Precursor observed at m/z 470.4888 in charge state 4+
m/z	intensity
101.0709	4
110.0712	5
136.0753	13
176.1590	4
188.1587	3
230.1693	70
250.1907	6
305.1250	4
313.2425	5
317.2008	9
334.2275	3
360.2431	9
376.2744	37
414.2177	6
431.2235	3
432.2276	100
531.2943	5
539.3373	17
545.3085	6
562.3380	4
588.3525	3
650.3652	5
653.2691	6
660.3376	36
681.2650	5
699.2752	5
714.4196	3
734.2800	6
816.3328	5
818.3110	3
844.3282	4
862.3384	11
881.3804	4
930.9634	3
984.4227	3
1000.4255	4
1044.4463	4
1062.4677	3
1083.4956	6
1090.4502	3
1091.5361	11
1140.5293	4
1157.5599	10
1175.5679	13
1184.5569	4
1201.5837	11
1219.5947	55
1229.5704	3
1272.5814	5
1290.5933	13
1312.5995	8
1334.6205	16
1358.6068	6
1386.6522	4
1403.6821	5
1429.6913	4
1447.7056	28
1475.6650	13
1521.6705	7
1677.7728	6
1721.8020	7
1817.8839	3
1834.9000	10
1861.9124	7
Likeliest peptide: not identified
Observed mass: 1877.926 Da

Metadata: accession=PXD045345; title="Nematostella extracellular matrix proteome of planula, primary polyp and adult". Sample species: Nematostella vectensis. Sample details: material: decellularized mesoglea (extracellular matrix). Digestion of the proteins employed trypsin. Instrument = Q Exactive.